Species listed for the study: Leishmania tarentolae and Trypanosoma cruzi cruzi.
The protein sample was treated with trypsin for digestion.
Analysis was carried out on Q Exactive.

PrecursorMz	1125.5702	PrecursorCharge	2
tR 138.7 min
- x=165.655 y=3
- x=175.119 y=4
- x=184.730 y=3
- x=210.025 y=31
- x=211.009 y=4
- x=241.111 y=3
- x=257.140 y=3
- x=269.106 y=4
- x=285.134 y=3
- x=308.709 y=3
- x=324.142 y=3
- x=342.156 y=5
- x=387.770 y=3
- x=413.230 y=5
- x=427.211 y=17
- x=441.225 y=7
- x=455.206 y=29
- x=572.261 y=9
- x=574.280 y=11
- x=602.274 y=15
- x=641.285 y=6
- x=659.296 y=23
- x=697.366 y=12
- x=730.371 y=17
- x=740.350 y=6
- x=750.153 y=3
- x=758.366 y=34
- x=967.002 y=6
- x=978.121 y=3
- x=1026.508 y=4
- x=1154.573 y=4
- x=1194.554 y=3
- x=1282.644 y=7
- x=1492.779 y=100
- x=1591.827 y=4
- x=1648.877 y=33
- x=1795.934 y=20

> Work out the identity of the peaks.
- y1, 175.119
- y5, 697.366
- y9, 1154.573
- y10, 1282.644
- y12, 1492.779
- y14, 1648.877
- y15, 1795.934
- y16^2, 967.002
- b4, 455.206
- b5, 602.274
- b6, 659.296
- b7, 758.366
- b6-H2O, 641.285
- b7-H2O, 740.350
- a4, 427.211
- a5, 574.280
- a7, 730.371
- internal-MH-CO, 241.111
- internal-HF-CO, 257.140
- internal-MH, 269.106
- internal-HF, 285.134
- internal-HFG, 342.156
- internal-HFGV, 441.225

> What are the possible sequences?
  SVMHFGVPIQQTIDEFVFR	almost certain, 99%